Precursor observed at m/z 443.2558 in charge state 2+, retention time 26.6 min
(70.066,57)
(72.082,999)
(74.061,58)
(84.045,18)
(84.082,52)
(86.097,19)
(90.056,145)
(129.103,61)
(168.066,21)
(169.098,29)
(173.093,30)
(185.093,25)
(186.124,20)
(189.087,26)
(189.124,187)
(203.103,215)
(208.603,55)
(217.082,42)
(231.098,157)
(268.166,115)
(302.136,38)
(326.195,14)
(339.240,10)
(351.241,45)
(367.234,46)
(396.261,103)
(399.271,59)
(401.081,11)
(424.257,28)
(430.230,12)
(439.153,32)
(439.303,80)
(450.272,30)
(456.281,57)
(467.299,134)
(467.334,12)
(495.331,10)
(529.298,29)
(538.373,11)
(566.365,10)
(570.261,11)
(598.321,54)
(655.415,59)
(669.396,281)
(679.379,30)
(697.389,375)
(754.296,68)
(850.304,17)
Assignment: TEAKPAVVA
Estimated confidence: 0.99
Modified residues: none; Chemical formula: C39H68N10O13; Precursor error: +0.4 ppm; Backbone bonds with an ion: 6 of 8; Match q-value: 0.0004; Protein: Interleukin enhancer-binding factor 3 (ILF3, Q12906); Position in protein: 486-494; Neutral mass: 884.497 Da; Order taken from the database: T1-E2, P5-A6
Matched peaks: 70.07 imm. P; 72.08 imm. V; 74.06 a1; 84.05 imm. E-H2O; 84.08 imm. K-NH3; 90.06 y1; 169.10 int PA; 189.12 y2; 203.10 a2; 231.10 b2; 268.17 int PAV; 302.14 b3; 367.23 int PAVV; 396.26 int KPAV; 430.23 b4; 456.28 y5; 598.32 b6; 655.42 y7; 669.40 a7; 679.38 b7-H2O; 697.39 b7

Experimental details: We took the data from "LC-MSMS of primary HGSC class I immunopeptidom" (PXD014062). The sample is from Homo sapiens. Survey of the MHC class I immunopeptidome of primary high-grade serous ovarian cancer tumors to find tumor-specific antigens, including those from non-exonic and aberrantly expressed sequences. Each tumor was analysed separately, with some tumors injected twice; there are no treatment or control groups. The sample: material: ovarian tumor tissue; clinical group: high-grade serous ovarian carcinoma; extract: MHC class I immunoprecipitated peptides (W6/32). There was no protease digestion in this experiment. Note that the instrument was Q Exactive HF.